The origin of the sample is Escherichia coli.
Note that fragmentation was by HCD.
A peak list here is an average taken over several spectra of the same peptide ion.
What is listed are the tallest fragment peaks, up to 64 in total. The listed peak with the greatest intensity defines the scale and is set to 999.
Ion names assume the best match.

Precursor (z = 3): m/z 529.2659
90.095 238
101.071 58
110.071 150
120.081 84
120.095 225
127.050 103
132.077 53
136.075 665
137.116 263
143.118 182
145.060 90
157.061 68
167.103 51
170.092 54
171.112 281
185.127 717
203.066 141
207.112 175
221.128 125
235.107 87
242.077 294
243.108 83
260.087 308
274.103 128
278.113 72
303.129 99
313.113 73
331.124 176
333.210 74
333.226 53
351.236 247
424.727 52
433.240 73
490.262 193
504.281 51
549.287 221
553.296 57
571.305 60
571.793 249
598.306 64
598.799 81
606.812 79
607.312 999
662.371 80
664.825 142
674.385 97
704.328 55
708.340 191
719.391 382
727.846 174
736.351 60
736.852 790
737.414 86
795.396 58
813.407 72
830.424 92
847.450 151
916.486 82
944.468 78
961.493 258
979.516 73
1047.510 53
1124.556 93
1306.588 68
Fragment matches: y10 2+ 607.312 | y13 2+ 736.852 | y1 185.127 | immonium Y 136.075 | int GSD 260.087 | int GSD-H2O 242.077 | b2 171.112 | y9 2+ 571.793 | y2 351.236 | y8 2+ 490.262 | y12 2+ 708.340 | a2 143.118 | int GSDA 331.124 | int AY-CO 207.112 | y13-H2O 2+ 727.846 | y11 2+ 664.825 | int SD 203.066 | int SDA 274.103 | int GS-H2O 127.050 | int GS 145.060 | int AY 235.107 | y6 737.414 | int NQ 243.108 | y10-NH3 2+ 598.799 | y8 979.516 | y7 2+ 433.240 | int YN 278.113 | y10-H2O 2+ 598.306 | immonium Q 101.071 | y2-H2O 333.226 | y7-NH3 2+ 424.727
First choice: IGSDAYNQGLSER[Label:13C(6)15N(4)]R[Label:13C(6)15N(4)]
How sure: 0.99
Mods: a heavy SILAC label on R13 and a heavy SILAC label on R14
Theoretical neutral mass: 1584.7759 Da
Explained intensity: 65%
Bonds covered: 10 of 13
Protein: Outer membrane protein A (ompA, P0A910)
Location: 264-277
Taxon: Escherichia coli
Order taken from the database: G9-E12